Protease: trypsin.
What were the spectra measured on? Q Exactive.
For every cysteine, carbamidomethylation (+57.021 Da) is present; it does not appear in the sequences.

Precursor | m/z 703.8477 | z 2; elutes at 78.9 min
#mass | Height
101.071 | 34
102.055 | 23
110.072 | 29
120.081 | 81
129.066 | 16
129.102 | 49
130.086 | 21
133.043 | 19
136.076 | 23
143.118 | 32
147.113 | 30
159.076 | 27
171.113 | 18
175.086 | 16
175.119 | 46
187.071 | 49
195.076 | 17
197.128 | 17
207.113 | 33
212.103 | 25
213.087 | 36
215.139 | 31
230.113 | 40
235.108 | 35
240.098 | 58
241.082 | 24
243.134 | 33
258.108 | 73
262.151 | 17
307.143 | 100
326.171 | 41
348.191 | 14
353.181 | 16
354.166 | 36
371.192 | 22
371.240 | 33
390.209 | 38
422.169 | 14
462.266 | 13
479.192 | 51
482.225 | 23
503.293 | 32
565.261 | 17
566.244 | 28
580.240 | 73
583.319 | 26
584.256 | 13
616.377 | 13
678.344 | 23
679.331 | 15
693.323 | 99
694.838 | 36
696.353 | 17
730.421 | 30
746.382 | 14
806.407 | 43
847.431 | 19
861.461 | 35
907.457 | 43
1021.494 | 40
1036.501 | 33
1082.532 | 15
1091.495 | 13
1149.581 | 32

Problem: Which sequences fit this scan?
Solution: QELETILTGDCK, probability 99%

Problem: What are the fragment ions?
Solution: 101.071: a1, 102.055: imm E, 129.102: y1-H2O, 130.086: y1-NH3, 133.043: imm C(cam), 147.113: y1, 159.076: internal-TG, 197.128: internal-TI-H2O, 215.139: internal-TI, 230.113: a2, 240.098: b2-H2O, 241.082: b2-NH3, 243.134: internal-EL, 258.108: b2, 307.143: y2, 353.181: b3-H2O, 354.166: b3-NH3, 371.192: b3, 422.169: y3, 479.192: y4, 482.225: b4-H2O, 580.240: y5, 584.256: b5-NH3, 693.323: y6, 694.838: precursor-H2O^2, 696.353: b6-H2O, 806.407: y7, 907.457: y8, 1036.501: y9, 1082.532: b10-H2O, 1149.581: y10

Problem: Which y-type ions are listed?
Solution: y1, y2, y3, y4, y5, y6, y7, y8, y9 and y10.